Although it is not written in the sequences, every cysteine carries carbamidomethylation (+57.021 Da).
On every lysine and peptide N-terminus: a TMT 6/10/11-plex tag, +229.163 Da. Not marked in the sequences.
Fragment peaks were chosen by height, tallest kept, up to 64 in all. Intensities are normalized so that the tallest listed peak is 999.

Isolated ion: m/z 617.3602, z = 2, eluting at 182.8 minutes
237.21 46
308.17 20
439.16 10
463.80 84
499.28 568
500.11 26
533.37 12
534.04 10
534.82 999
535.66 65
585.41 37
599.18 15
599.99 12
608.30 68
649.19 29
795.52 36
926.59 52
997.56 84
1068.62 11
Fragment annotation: 237.21 is y2 | 308.17 is y3 | 463.80 is b6^2 | 585.41 is b3 | 608.30 is prec-18^2 | 649.19 is y6 | 795.52 is b5 | 926.59 is b6 | 997.56 is b7 | 1068.62 is b8
Interpretation: ILEPLMAAF, probability 0.90
PTMs: only the fixed ones
Theoretical neutral mass: 1232.7042 Da
Matched intensity: 21%
Backbone bonds with an ion: 5 of 8
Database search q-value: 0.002
Termini: one end was not made by the enzyme
Residues the ladder does not order: I1-E3, P4-L5

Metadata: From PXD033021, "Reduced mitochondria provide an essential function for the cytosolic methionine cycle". Sample species: Paratrimastix pyriformis. For digestion, trypsin was used. Data were collected with CID fragmentation on Orbitrap Fusion. Fragment masses are of low resolution, good to about 0.5 m/z.